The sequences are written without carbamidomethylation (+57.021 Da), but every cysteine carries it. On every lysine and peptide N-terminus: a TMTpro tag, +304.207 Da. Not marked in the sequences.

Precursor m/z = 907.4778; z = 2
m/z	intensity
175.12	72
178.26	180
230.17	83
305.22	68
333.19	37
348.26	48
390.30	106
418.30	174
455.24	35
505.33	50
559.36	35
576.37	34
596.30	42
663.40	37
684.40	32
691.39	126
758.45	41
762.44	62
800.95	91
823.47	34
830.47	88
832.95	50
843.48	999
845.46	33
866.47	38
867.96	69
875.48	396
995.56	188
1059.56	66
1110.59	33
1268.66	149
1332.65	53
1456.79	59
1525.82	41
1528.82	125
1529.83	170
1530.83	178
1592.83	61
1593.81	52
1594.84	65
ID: ISADAM[Oxidation]M[Oxidation]QALLGTR
Confidence: high, 99%
Modifications: oxidation on M6 and oxidation on M7
Elemental formula: C69[13C]7H133N19[15N]2O25S2
Theoretical neutral mass: 1812.9398 Da
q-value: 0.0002
Protein: Troponin I, cardiac muscle (Tnni3, P48787)
Residues: 150-163
Taxon: Mus musculus
Precursor neutral mass: 1812.941 Da
Residues whose order the peaks leave open: Q8-A9, G12-T13
Assignments:
175.12	72	y1
178.26	180	unknown
230.17	83	unknown
305.22	68	intact tag
333.19	37	y3
348.26	48	unknown
390.30	106	a1
418.30	174	b1
455.24	35	unknown
505.33	50	b2
559.36	35	y5
576.37	34	b3
596.30	42	unknown
663.40	37	a4
684.40	32	unknown
691.39	126	b4
758.45	41	y7
762.44	62	b5
800.95	91	unknown
823.47	34	unknown
830.47	88	unknown
832.95	50	unknown
843.48	999	unknown
845.46	33	b6-CH4SO
866.47	38	unknown
867.96	69	unknown
875.48	396	prec-CH4SO^2
995.56	188	unknown
1059.56	66	y10-CH4SO
1110.59	33	unknown
1268.66	149	unknown
1332.65	53	y13-CH4SO
1456.79	59	unknown
1525.82	41	unknown
1528.82	125	unknown
1529.83	170	unknown
1530.83	178	unknown
1592.83	61	unknown
1593.81	52	unknown
1594.84	65	unknown

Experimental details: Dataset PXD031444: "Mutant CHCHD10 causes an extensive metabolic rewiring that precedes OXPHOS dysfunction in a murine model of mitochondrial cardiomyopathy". Sample organism: Mus musculus. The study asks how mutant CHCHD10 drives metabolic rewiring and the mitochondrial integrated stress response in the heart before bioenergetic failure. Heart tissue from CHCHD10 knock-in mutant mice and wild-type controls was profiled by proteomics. Recorded for this sample: material: heart. The proteins underwent trypsin digestion. How were the spectra acquired? On Orbitrap Fusion Lumos, using HCD.